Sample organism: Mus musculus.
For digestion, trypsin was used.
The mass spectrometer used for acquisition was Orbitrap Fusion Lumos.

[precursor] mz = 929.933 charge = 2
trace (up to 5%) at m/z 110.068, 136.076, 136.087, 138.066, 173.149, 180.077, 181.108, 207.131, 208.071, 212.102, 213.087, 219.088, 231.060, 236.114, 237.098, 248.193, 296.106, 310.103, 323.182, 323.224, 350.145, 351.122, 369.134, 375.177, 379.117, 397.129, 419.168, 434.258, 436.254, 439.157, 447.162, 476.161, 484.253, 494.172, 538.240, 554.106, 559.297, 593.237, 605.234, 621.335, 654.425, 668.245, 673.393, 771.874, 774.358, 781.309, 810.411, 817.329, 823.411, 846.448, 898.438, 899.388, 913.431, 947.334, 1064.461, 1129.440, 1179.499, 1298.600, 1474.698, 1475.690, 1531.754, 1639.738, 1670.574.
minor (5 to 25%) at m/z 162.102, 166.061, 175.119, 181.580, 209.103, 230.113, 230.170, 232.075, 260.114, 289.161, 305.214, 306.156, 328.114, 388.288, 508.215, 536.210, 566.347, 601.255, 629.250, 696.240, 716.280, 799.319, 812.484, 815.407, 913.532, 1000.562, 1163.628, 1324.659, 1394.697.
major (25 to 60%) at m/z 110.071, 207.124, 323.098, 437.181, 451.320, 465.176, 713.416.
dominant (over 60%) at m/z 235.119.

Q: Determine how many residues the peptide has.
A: It contains 13 residues.

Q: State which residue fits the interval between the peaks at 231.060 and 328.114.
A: The spacing comes out at 97.054. That corresponds to proline (P), residue mass 97.053.

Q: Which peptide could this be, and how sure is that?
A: DDPHAC(cam)YSTVFDK(tmtpro) (high, 99%)

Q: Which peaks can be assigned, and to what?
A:
451.320 → y1
465.176 → b4
713.416 → y3
437.181 → a4
110.071 → H immonium
306.156 → int(PHA)
566.347 → y2
536.210 → b5
305.214 → tag ion
812.484 → y4
1000.562 → y6
629.250 → int(PHAC(cam)Y)
1394.697 → y9
913.532 → y5
508.215 → a5
696.240 → b6
1163.628 → y7
328.114 → b3
716.280 → int(PHAC(cam)YS)
1531.754 → y10
369.134 → int(HAC(cam))
310.103 → b3-H2O
350.145 → int(DPH)
447.162 → b4-H2O
668.245 → a6
136.076 → Y immonium
231.060 → b2

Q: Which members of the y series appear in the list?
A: y1, y2, y3, y4, y5, y6, y7, y9 and y10.